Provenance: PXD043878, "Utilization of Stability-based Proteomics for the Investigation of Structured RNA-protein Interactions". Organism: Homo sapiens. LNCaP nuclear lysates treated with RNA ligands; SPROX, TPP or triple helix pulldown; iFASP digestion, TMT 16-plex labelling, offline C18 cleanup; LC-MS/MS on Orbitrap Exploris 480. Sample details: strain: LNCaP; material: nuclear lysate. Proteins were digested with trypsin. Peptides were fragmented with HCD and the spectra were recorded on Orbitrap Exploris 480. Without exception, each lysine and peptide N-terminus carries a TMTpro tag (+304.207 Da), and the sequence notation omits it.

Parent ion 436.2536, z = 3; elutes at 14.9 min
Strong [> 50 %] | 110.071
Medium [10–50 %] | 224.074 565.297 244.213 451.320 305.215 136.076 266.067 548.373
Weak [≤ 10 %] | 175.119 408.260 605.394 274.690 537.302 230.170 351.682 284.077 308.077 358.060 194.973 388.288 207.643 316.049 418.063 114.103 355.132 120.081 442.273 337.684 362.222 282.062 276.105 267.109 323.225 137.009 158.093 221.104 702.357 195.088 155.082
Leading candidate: MEVQLGLGR (confidence 0.90)
Chemical formula: C50[13C]7H100N14[15N]2O16S
Theoretical neutral mass: 1305.7399 Da
Matched intensity: 19%
Bond coverage: 2 of 8
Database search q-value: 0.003
Source protein: Androgen receptor (AR, P10275)
Protein positions: 1-9
Species: Homo sapiens
Order not fixed by the main ion series: M1-E2, V3-G8
Annotated peaks: {"175.119": "y1", "565.297": "b2", "158.093": "y1-NH3", "408.260": "a1", "537.302": "a2", "305.215": "tag ion"}